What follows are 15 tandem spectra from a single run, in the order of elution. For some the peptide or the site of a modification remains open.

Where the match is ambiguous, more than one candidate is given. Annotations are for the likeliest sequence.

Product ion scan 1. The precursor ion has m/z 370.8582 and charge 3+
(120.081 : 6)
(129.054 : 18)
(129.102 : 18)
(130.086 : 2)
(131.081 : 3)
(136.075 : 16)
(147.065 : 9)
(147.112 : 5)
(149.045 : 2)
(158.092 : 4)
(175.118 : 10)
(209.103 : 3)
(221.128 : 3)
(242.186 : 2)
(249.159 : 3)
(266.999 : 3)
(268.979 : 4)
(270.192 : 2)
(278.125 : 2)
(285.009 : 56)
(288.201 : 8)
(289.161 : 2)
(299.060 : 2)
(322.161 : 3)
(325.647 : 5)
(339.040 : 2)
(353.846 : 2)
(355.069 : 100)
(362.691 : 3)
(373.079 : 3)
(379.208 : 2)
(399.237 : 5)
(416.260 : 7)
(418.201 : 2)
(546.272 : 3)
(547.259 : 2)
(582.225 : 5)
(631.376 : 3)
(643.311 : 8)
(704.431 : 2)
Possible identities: none found
Observed mass: 1109.553 Da

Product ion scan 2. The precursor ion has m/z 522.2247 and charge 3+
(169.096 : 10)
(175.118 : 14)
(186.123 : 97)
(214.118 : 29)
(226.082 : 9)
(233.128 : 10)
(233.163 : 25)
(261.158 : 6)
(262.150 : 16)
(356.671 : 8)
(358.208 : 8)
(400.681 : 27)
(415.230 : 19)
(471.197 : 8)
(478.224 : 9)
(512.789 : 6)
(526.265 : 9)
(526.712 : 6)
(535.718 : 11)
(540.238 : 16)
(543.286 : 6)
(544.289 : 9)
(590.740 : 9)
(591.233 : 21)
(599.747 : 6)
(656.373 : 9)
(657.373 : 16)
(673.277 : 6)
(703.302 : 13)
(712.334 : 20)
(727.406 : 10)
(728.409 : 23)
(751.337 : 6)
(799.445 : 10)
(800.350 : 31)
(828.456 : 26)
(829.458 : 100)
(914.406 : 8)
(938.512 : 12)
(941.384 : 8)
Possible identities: unassigned
Observed mass: 1563.652 Da
Part of the spectrum fits: NVTAIQGPGGK [z=2] - b_2 214.118, y_3 261.158, y_4 358.208, y_5 415.230, y_6 543.286, y_7 656.373, y_8 727.406, y_9 828.456

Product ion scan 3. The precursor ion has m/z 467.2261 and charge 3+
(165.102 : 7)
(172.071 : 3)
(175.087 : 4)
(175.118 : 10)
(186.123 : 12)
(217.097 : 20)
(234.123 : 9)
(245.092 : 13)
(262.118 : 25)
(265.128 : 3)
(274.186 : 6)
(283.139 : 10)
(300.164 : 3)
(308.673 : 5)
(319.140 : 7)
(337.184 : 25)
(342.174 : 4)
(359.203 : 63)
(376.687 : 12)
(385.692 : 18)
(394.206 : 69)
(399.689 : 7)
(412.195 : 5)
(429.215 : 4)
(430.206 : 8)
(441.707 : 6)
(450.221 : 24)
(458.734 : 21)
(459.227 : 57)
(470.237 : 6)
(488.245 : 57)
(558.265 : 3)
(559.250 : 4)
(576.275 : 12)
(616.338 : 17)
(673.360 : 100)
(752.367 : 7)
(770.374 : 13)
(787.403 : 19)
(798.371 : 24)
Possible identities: none found
Observed mass: 1398.656 Da

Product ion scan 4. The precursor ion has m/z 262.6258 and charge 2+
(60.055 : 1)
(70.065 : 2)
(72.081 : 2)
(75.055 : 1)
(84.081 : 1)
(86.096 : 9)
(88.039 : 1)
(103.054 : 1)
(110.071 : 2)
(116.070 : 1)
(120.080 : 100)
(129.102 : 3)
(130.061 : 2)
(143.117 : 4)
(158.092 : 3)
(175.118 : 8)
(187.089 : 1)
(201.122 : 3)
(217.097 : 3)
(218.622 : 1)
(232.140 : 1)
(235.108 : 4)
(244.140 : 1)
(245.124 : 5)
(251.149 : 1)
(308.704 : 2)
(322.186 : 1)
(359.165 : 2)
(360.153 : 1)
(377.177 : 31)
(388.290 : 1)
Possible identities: unknown
Observed mass: 523.237 Da

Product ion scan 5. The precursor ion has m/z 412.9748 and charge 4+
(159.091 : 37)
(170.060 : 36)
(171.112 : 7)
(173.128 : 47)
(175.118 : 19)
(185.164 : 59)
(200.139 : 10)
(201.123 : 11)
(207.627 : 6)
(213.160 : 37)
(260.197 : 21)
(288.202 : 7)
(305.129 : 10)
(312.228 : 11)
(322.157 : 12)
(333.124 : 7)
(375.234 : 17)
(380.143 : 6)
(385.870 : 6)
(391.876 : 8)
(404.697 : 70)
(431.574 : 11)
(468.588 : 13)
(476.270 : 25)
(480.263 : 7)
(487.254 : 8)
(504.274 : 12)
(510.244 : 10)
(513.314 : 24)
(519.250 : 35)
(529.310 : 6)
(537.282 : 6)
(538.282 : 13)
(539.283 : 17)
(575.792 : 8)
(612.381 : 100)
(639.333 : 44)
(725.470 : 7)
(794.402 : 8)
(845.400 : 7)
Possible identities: no reliable match
Observed mass: 1647.870 Da

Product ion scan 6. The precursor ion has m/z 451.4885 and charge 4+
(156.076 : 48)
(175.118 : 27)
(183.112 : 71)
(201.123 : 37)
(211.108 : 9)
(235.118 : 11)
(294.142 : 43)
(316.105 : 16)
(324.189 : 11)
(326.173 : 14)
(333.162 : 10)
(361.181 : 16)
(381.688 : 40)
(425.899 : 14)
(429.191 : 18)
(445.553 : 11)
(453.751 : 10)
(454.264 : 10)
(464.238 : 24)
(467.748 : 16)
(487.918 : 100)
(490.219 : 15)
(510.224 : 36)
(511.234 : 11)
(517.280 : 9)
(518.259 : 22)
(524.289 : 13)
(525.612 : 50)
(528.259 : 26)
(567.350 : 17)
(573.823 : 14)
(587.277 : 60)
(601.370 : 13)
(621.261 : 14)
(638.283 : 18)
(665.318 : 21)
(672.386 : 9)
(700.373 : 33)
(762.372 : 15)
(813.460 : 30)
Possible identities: unidentified
Observed mass: 1801.925 Da

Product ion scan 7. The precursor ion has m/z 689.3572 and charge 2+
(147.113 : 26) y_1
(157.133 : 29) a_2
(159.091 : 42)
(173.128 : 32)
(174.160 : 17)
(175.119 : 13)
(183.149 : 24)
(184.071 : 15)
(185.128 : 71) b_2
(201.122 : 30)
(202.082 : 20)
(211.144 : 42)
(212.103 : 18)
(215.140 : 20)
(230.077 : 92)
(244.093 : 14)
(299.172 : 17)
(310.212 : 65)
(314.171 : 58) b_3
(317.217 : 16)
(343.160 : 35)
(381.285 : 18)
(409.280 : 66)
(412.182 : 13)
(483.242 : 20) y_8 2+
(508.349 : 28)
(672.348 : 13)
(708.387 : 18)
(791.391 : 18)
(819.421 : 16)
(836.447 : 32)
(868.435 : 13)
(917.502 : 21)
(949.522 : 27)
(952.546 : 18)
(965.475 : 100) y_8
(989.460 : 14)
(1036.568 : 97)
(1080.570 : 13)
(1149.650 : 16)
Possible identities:
  IAEVPFSMENLK: 80%
Observed mass: 1376.700 Da

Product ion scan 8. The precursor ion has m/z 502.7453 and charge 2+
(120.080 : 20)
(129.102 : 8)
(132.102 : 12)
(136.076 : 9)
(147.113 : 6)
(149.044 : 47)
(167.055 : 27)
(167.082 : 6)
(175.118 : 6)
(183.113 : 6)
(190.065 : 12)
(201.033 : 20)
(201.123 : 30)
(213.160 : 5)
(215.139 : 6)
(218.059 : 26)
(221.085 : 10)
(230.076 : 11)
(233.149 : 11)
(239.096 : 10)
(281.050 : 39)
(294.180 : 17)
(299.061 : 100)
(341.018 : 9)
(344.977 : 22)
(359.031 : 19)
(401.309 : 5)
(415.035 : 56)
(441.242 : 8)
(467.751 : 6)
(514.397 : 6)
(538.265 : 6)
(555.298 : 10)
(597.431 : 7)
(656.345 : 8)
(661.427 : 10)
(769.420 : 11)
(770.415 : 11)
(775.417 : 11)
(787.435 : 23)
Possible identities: no peptide assigned
Observed mass: 1003.476 Da

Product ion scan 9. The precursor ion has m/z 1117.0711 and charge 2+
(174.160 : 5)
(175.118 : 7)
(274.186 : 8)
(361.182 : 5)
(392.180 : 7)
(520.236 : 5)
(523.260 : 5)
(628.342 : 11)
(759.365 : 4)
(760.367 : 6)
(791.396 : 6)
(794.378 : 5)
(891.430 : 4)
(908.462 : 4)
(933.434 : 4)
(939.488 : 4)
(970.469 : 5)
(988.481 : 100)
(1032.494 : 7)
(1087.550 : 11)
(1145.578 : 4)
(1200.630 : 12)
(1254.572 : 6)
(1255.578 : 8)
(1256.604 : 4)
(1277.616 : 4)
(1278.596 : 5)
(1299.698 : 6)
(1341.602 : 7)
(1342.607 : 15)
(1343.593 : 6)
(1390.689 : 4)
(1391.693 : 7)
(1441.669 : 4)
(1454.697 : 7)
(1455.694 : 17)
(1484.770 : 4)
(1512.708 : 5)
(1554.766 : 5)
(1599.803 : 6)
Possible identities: unknown
Observed mass: 2232.128 Da
Part of the spectrum fits: GEVAYIDGQVLVPPGYGQDVR [z=2] - y_1 175.118, y_2 274.186, y_7 794.378, y_8 891.430, b_9 933.434, y_9 988.481, b_10 1032.494, y_10 1087.550, b_11 1145.578, y_11 1200.630, y_12 1299.698, y_15 1599.803

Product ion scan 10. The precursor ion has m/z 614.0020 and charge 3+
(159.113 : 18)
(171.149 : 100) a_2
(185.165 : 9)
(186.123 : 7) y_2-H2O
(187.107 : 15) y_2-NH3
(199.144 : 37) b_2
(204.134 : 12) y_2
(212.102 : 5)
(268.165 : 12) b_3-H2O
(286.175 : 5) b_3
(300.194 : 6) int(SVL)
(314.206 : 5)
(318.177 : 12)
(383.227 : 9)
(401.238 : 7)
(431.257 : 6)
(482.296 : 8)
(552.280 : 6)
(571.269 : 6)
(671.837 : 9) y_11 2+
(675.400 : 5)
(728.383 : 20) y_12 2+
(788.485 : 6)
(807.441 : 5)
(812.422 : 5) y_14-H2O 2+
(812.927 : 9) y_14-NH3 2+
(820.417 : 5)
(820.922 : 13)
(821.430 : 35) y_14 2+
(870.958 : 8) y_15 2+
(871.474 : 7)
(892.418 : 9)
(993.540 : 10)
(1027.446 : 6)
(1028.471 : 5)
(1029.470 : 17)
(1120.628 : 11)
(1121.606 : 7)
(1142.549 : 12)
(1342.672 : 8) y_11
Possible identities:
  VVSVLPIKHQDWM[+15.9949]SGK: 55%
Observed mass: 1838.984 Da

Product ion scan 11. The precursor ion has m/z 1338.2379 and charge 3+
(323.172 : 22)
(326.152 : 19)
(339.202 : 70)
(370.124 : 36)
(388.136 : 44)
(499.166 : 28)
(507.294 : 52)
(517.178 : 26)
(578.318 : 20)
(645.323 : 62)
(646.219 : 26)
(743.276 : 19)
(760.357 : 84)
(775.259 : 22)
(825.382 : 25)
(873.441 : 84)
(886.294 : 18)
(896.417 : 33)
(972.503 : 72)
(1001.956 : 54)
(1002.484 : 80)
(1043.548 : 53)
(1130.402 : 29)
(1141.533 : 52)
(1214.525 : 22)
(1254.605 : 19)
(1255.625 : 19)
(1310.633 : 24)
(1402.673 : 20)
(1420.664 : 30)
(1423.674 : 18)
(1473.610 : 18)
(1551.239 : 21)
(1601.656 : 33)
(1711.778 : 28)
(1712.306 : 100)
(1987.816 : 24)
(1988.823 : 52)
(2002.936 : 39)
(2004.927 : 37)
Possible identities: unknown
Observed mass: 4011.692 Da

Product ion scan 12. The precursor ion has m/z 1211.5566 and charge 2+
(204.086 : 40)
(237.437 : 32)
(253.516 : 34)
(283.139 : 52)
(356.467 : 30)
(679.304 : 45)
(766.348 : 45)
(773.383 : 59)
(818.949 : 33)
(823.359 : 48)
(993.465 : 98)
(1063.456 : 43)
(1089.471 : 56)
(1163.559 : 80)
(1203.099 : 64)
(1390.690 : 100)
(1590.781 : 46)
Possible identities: not identified
Observed mass: 2421.099 Da

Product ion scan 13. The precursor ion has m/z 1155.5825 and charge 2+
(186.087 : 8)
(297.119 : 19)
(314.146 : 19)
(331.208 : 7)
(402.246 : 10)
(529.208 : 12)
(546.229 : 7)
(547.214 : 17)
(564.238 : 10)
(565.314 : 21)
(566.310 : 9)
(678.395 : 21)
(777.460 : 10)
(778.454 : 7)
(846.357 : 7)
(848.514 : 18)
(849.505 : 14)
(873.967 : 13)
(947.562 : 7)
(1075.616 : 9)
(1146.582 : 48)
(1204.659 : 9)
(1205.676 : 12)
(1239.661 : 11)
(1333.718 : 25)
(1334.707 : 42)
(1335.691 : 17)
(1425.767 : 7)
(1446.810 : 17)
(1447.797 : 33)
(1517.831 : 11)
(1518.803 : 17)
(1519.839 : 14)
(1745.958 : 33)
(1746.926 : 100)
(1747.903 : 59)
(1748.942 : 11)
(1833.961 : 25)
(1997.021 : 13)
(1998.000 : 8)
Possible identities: unassigned
Observed mass: 2309.150 Da
Part of the spectrum fits: QGQYSPMAIEEQVAVIYAGVR [z=2] - b_2 186.087, b_3 314.146, y_3 331.208, y_4 402.246, b_5 564.238, y_6 678.395, y_7 777.460, y_9 947.562, y_12 1333.718, y_14 1517.831

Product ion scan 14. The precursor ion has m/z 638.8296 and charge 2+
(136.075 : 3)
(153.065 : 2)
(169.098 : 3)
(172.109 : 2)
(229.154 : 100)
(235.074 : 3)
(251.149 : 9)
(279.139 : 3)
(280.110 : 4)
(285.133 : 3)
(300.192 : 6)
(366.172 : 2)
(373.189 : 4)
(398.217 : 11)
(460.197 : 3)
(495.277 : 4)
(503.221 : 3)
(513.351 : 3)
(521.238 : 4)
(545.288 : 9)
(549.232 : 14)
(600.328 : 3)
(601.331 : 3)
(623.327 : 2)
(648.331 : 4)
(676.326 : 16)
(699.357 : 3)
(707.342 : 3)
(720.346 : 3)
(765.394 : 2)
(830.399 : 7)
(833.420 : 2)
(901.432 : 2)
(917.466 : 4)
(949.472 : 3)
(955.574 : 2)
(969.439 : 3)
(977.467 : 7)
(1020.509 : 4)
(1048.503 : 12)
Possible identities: unassigned
Observed mass: 1275.645 Da

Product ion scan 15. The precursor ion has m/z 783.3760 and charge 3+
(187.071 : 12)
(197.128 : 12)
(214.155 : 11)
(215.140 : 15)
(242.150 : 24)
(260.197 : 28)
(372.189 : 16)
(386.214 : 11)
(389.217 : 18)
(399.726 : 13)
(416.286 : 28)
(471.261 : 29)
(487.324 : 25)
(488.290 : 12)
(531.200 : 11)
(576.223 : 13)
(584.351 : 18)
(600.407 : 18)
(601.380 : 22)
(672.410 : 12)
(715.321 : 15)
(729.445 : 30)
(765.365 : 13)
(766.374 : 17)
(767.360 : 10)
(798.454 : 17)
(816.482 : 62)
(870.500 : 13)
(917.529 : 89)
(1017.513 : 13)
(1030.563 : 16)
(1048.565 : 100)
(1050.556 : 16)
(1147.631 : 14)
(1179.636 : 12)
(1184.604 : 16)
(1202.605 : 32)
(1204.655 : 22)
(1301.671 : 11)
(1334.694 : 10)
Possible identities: no peptide assigned
Observed mass: 2347.106 Da

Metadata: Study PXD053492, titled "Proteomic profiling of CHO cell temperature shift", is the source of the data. The sample material stems from Cricetulus griseus. Conditions of this sample: strain: CHO-K1 (monoclonal antibody producing); material: cells; medium: SFM-II; treatment: temperature shift to 31 °C. The proteins were cleaved with trypsin. Fragmentation was carried out by HCD, with Orbitrap Eclipse as the instrument.